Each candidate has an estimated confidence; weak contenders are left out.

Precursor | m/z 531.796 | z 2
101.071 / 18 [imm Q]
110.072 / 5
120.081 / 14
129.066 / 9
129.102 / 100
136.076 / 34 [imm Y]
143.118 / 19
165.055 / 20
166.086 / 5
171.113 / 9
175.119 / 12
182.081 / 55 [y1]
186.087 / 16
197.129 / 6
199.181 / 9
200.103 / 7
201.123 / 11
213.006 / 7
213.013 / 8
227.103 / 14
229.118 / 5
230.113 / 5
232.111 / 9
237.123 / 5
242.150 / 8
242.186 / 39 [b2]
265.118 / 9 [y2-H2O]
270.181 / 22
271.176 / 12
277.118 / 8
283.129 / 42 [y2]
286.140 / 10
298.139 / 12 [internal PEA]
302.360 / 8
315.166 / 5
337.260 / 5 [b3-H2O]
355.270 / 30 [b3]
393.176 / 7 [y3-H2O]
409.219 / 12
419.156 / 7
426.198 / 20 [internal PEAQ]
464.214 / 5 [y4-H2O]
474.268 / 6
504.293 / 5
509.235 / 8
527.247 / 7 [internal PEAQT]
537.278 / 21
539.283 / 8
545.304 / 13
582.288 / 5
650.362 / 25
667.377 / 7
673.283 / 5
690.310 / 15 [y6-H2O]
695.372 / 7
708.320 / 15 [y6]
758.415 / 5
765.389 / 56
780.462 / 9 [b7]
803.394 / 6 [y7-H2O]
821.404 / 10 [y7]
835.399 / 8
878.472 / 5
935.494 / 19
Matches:
  IKIPEAQTY | 95%
PTMs: none
Chemical formula: C49H79N11O15
Cleavages seen: 4 of 8
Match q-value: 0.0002
Observed mass: 1061.577 Da
Specificity: one end was not made by the enzyme

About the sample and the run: The analysed material came from Legionella pneumophila. The sample was digested using trypsin. The instrument was Q Exactive, and the fragmentation method was HCD.